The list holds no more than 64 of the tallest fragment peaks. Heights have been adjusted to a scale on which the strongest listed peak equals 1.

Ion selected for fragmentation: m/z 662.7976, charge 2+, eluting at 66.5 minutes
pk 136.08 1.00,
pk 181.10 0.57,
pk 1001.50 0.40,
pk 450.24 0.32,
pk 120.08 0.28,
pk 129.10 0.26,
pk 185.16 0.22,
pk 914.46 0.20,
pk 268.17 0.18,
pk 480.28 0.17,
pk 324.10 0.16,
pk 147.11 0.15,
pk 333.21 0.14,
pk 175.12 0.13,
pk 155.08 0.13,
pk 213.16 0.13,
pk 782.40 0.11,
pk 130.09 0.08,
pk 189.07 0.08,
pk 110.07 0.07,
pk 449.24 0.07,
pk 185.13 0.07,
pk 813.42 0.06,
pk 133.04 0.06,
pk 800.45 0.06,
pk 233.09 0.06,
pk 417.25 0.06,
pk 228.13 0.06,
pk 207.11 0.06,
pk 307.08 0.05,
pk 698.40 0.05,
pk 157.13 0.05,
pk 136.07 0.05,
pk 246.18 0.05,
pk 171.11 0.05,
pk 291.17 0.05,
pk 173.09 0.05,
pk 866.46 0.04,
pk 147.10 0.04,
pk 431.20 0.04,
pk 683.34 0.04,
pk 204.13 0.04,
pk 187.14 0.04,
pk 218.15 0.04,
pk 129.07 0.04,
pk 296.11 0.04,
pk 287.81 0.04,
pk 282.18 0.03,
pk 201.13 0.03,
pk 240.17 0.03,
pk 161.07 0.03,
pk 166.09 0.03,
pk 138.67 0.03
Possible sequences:
1) YC(+57.02)STDAFFSVK, 99%
Mods: carbamidomethylation on C2
Formula: C60H85N13O19S
Bonds covered: 8 of 10
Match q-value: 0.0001
Protein: Uncharacterized protein (A0A3Q7GJ53)
Organism: Solanum lycopersicum
Measured neutral mass: 1323.581 Da
Labelled peaks:
- 136.08: imm(Y)
- 1001.50: y9
- 120.08: imm(F)
- 129.10: y1-H2O
- 914.46: y8
- 480.28: y4
- 324.10: b2
- 147.11: y1
- 333.21: y3
- 130.09: y1-NH3
- 813.42: y7
- 133.04: imm(C(cam))
- 698.40: y6
- 246.18: y2
- 296.11: a2

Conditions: Derived from Solanum lycopersicum. Conditions of this sample: strain: Micro-Tom; material: stamens from 10 mm floral buds. Peptides were produced with trypsin as the protease. The instrument was Q Exactive.